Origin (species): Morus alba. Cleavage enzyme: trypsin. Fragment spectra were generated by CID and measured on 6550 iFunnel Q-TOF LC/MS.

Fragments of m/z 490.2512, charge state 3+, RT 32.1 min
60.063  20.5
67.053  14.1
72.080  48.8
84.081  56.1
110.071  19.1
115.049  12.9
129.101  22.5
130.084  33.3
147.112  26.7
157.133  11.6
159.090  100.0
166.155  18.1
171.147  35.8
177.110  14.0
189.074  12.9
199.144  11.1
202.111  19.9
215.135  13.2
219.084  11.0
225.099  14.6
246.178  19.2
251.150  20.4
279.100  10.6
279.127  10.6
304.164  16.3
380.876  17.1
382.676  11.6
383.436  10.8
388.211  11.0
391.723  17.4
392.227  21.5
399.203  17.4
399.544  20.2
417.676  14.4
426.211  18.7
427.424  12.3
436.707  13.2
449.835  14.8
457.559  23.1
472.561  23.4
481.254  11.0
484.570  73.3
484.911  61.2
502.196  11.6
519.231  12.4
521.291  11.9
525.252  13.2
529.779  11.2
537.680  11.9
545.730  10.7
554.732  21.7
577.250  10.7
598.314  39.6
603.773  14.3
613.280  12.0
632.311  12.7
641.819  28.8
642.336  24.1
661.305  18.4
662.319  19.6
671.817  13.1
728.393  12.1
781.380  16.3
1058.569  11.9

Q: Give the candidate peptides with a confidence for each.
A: WSHEFVNHSVVK
Chance of being right: 99%

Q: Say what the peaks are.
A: 147.11 -> y1 | 246.18 -> y2 | 391.72 -> y7++ | 1058.57 -> y9 | 529.78 -> y9++ | 598.31 -> y10++ | 641.82 -> y11++ | 519.23 -> b8++ | 129.10 -> y1-H2O | 130.08 -> y1-NH3 | 603.77 -> b10-NH3++ | 484.57 -> prec-NH3+++ | 72.08 -> imm V | 84.08 -> imm K-NH3 | 110.07 -> imm H | 159.09 -> imm W